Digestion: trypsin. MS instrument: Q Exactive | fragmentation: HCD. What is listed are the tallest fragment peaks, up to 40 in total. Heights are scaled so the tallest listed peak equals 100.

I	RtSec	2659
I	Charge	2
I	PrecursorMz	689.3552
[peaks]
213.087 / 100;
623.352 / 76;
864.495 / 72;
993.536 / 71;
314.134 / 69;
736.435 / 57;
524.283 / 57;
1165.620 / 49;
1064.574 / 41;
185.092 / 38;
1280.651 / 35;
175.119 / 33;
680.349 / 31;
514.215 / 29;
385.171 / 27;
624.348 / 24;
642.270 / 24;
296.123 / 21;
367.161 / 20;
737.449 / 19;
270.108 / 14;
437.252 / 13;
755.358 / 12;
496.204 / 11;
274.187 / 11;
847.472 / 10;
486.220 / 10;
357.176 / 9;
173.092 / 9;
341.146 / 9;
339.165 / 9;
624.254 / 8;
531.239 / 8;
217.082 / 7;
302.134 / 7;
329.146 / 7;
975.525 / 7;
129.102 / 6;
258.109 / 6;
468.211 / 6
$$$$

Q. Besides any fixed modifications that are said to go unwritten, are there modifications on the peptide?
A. No, none to report.

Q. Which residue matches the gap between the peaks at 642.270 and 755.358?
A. Spacing 113.088 -> leucine or isoleucine (L/I), residue mass 113.084.

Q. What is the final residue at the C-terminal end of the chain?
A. Arginine (R)

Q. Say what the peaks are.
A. y1 +R = 175.119, y2 +V = 274.187, y3 +Y = 437.252, y4 +S = 524.283, y5 +V = 623.352, y6 +I = 736.435, y7 +Q = 864.495, y8 +E = 993.536, y9 +A = 1064.574, y10 +T = 1165.620, y11 +D = 1280.651, b2 +PD = 213.087, b3 +T = 314.134, b4 +A = 385.171, b5 +E = 514.215, b6 +Q = 642.270, b7 +I = 755.358, y7-NH3 = 847.472, y8-H2O = 975.525, b3-H2O = 296.123, b4-H2O = 367.161, b5-H2O = 496.204, a2 = 185.092, a4 = 357.176, a5 = 486.220, precursor-H2O++ = 680.349, TA internal = 173.092, DT internal = 217.082, EQ internal = 258.109, TAE internal = 302.134, AEQ internal = 329.146

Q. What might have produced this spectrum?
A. PDTAEQIVSYVR
Match probability: 99%
Runners-up: nothing close

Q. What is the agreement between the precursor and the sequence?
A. The expected m/z is 689.3541, making the error +1.6 ppm.